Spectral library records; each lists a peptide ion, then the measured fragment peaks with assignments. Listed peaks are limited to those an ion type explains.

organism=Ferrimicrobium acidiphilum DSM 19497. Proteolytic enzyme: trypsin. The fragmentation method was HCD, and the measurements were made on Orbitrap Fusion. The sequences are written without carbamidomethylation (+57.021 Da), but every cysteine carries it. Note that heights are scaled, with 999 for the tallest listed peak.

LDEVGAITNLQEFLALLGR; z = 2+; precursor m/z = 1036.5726
	175.118 [32] (y(1))
	229.118 [87] (b(2))
	232.141 [118] (y(2))
	245.075 [35] (int. DE)
	345.226 [105] (y(3))
	358.161 [215] (b(3))
	401.167 [44] (int. DEVG)
	457.234 [61] (b(4))
	458.308 [118] (y(4))
	529.346 [85] (y(5))
	567.279 [53] (b(6)-H2O)
	585.293 [94] (b(6))
	642.432 [61] (y(6))
	698.378 [58] (b(7))
	789.501 [125] (y(7))
	918.540 [164] (y(8))
	1046.604 [324] (y(9))
	1159.682 [185] (y(10))
	1273.734 [310] (y(11))
	1374.777 [999] (y(12))
	1487.859 [427] (y(13))
	1558.889 [127] (y(14))
	1615.914 [479] (y(15))
	1714.977 [59] (y(16))
P(correct): 99%